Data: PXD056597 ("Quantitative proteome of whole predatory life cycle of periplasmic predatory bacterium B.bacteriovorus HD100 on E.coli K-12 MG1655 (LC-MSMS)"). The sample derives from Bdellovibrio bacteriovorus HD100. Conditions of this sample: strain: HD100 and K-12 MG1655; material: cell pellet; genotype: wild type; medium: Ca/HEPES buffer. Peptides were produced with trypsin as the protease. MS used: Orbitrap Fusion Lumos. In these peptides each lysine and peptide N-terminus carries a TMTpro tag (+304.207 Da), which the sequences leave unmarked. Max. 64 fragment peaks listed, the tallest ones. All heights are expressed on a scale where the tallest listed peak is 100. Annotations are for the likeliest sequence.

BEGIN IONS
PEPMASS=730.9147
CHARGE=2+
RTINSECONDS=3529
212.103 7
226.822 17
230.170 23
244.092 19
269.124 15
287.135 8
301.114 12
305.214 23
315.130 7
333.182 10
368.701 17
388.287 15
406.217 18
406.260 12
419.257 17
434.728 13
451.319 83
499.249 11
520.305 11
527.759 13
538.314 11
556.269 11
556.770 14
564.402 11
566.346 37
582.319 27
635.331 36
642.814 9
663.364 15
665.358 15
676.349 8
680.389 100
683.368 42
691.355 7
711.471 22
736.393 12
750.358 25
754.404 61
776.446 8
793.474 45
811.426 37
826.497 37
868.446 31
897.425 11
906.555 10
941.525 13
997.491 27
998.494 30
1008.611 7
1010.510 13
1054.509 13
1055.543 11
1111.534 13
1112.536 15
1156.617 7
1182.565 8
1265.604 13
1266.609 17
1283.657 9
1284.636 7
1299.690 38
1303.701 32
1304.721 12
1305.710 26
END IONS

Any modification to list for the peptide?
No, none.

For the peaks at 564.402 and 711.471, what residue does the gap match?
The difference is 147.069, which corresponds to phenylalanine (F), residue mass 147.068.

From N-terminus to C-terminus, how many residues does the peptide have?
7 residues long.

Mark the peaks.
y(1)	451.319
y(4)	826.497
b(3)	635.331
b(4)	750.358
whole tag	305.214
y(3)	711.471
b(1)	419.257
y(5)	941.525
b(6)	1010.510
y(2)	564.402
b(5)	897.425
b(2)	520.305

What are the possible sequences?
NTDDFLK (99%)
Likely interfering peptide: NYTAGGEGGATLINDK/3 at m/z 730.39, with y(2) 566.346, b(2) 582.319, y(3) 680.389, b(3) 683.368, b(4) 754.404, y(4) 793.474, b(5) 811.426, b(6) 868.446, y(5) 906.555, b(7) 997.491, b(8) 1054.509, b(9) 1111.534, b(10) 1182.565